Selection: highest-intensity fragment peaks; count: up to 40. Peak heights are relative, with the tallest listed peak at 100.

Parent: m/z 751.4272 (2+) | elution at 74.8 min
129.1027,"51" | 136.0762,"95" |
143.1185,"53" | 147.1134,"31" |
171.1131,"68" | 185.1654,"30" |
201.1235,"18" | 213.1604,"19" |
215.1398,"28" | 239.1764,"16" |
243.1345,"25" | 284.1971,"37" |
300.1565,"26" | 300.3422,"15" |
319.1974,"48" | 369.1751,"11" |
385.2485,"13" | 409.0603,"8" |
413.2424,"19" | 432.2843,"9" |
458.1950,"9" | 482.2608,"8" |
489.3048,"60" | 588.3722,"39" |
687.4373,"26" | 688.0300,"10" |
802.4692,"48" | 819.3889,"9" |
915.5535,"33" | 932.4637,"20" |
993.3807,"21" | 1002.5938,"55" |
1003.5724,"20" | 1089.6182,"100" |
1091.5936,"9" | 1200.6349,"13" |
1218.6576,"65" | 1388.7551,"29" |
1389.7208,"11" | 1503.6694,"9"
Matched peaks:
- 147.1134: y(1) +K
- 319.1974: y(3) +TA
- 432.2843: y(4) +I
- 489.3048: y(5) +G
- 588.3722: y(6) +V
- 687.4373: y(7) +V
- 802.4692: y(8) +D
- 915.5535: y(9) +L
- 1002.5938: y(10) +S
- 1089.6182: y(11) +S
- 1218.6576: y(12) +E
- 1388.7551: y(14) +GI
- 171.1131: b(2) +IG
- 284.1971: b(3) +I
- 413.2424: b(4) +E
- 129.1027: y(1)-H2O
- 201.1235: y(2)-NH3
- 482.2608: b(5)-H2O
- 143.1185: a(2)
- 385.2485: a(4)
- 215.1398: internal-IT
- 243.1345: internal-IE
- 300.1565: internal-GIE
First choice: IGIESSLDVVGITAK (very high)
Chemical formula: C66H116N16O23; Precursor error: -0.1 ppm; Backbone bonds with an ion: 13 of 14; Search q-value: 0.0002; Protein: 26S proteasome regulatory subunit RPN3, putative (PF3D7_1338100, A0A5K1K9F3); Organism: Plasmodium falciparum; Precursor neutral mass: 1500.840 Da; Stretches of unproven order: T13-A14

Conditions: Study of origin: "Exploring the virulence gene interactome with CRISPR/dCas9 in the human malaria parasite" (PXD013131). Organism(s): Plasmodium falciparum 3D7. Protease: trypsin. For these measurements the instrument was Q Exactive HF-X and fragmentation was done by HCD.